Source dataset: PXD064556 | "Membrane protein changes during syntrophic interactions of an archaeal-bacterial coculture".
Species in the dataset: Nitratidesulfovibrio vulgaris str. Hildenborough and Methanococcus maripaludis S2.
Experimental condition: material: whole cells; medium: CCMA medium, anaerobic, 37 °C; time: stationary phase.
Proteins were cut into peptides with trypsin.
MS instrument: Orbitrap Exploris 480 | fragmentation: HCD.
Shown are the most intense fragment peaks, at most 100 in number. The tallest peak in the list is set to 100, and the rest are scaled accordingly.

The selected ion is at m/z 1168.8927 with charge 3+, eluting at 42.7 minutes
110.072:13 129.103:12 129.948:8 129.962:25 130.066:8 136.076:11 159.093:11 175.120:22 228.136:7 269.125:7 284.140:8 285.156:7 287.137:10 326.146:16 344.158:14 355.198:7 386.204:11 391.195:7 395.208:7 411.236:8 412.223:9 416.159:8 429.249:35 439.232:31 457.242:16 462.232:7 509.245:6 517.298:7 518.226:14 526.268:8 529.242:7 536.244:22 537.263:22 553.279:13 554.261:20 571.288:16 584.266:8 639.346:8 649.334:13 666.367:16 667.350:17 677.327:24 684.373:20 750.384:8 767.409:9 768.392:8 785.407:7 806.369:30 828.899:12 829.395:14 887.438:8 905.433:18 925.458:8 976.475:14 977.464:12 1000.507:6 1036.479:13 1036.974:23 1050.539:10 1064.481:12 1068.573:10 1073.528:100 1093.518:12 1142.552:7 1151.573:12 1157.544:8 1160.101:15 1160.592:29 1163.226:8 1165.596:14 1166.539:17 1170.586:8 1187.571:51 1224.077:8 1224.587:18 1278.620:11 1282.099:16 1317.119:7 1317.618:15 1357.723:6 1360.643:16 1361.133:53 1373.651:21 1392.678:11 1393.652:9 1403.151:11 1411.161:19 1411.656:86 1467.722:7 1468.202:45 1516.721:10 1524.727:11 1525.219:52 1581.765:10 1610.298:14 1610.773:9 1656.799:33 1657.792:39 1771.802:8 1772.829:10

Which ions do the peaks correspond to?
175.12 -> y1, 391.20 -> y3, 462.23 -> y4, 677.33 -> y6, 806.37 -> y7, 905.43 -> y8, 976.48 -> y9, 1073.53 -> y10, 537.26 -> y10++, 1187.57 -> y11, 1373.65 -> y12, 1656.80 -> y14, 828.90 -> y14++, 1771.80 -> y15, 1036.48 -> y17++, 1142.55 -> y19++, 1224.08 -> y20++, 1317.12 -> y22++, 1360.64 -> y23++, 1411.16 -> y24++, 1467.72 -> y25++, 1524.73 -> y26++, 287.14 -> b4, 344.16 -> b5, 457.24 -> b6, 571.29 -> b7, 684.37 -> b8, 785.41 -> b9, 887.44 -> y8-H2O, 269.13 -> b4-H2O, 326.15 -> b5-H2O, 439.23 -> b6-H2O, 553.28 -> b7-H2O, 554.26 -> b7-NH3, 666.37 -> b8-H2O, 667.35 -> b8-NH3, 767.41 -> b9-H2O, 768.39 -> b9-NH3, 429.25 -> a6, 1163.23 -> precursor-NH3+++, 228.14 -> int(LN), 284.14 -> int(PW), 285.16 -> int(GLN), 386.20 -> int(TGLN), 416.16 -> int(HYD), 529.24 -> int(IHYD), 584.27 -> int(PWWN), 110.07 -> immonium H, 136.08 -> immonium Y, 159.09 -> immonium W, 829.40 -> y14++ isotope, 1036.97 -> y17++ isotope, 1224.59 -> y20++ isotope, 1317.62 -> y22++ isotope, 1657.79 -> y14 isotope

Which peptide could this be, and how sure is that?
AGGTGLNLTSADYVIHYDPWWNPAVESQATDR (prob. 99%)

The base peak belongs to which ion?
The peak at m/z 1073.528 belongs to y10, i.e. the last 10 residues (PAVESQATDR), charge 1+.

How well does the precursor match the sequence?
Taking 1168.8867 as the calculated m/z, the error equals +5.2 ppm.